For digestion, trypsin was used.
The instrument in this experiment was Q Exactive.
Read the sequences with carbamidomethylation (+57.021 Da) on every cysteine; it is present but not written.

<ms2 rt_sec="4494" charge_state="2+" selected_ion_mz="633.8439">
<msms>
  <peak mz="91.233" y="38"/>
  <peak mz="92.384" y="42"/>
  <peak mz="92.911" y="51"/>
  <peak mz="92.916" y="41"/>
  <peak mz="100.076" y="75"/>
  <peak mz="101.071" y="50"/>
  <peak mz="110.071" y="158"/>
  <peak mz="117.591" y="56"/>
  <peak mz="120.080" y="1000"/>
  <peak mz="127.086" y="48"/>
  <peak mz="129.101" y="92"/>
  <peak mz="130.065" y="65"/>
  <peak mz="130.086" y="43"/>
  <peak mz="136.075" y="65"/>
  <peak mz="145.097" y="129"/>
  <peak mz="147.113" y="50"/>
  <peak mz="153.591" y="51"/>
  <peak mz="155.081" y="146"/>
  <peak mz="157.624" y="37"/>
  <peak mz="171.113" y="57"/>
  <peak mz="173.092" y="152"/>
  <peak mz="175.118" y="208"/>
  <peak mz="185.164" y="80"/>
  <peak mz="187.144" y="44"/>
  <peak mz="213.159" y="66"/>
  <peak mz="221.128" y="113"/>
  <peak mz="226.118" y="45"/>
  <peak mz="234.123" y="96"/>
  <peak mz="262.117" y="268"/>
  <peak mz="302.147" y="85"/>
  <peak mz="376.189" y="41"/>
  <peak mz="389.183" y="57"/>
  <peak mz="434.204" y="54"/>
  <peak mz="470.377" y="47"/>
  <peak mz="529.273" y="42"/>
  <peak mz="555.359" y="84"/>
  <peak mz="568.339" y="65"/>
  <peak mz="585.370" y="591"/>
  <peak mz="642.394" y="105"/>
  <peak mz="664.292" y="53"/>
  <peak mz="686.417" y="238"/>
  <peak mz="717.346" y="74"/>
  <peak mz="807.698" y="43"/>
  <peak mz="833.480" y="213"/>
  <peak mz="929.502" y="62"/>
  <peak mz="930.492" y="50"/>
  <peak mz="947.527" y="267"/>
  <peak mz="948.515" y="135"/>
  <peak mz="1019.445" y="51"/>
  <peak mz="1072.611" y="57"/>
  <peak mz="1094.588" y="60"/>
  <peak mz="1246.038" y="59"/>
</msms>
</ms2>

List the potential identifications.
ATFNFTPSLLR [very high]

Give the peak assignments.
120.080 immonium F; 145.097 a2; 155.081 b2-H2O; 173.092 b2; 175.118 y1; 234.123 int FN-CO; 262.117 int FN; 302.147 b3-H2O; 434.204 b4; 568.339 y5-NH3; 585.370 y5; 686.417 y6; 833.480 y7; 930.492 y8-NH3; 947.527 y8; 1094.588 y9